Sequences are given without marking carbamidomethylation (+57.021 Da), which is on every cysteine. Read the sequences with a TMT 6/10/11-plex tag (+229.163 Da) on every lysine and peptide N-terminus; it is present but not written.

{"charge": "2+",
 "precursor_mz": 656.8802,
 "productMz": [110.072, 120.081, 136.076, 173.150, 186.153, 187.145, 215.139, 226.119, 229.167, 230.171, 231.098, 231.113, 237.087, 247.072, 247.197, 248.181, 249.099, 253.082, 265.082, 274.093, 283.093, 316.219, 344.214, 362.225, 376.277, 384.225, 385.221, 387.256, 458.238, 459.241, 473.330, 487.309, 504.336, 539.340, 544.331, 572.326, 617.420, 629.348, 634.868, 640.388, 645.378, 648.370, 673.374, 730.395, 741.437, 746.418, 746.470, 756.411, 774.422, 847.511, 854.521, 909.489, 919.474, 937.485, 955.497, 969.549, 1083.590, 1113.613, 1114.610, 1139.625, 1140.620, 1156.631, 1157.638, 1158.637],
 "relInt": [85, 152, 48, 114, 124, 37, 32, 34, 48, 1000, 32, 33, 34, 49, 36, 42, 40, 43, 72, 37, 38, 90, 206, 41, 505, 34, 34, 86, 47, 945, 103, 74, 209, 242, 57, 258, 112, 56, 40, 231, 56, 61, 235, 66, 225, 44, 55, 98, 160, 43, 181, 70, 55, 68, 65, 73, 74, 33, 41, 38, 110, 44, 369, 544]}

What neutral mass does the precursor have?
Subtract 1.00728 from the m/z and multiply the result by 2: 1311.746 Da.

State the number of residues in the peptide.
Residue count: 7.

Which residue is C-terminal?
Lysine (K)

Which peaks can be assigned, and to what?
230.171	tag ion
459.241	b2
376.277	y1
572.326	b3
539.340	y2
673.374	b4
640.388	y3
741.437	y4
344.214	b1
854.521	y5
774.422	b5
756.411	b5-H2O
316.219	a1
969.549	y6
909.489	a6
937.485	b6
648.370	p-NH3++
544.331	a3
645.378	a4
919.474	b6-H2O
136.076	imm. Y
746.418	a5
187.145	IT-CO internal
215.139	IT internal

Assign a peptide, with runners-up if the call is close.
1) NN[Deamidated]ITTYK (highly likely, 85%)
2) NN[Deamidated]LTTYK (less likely, 15%)
The sequence fits with Ile and with Leu.

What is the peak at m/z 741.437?
The peak at m/z 741.437 is y4: the last 4 residues (TTYK), charge 1+.

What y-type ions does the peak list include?
y1, y2, y3, y4, y5 and y6.

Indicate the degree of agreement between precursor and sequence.
Computed m/z 656.8793, giving +1.4 ppm error.

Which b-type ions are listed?
b1, b2, b3, b4, b5 and b6.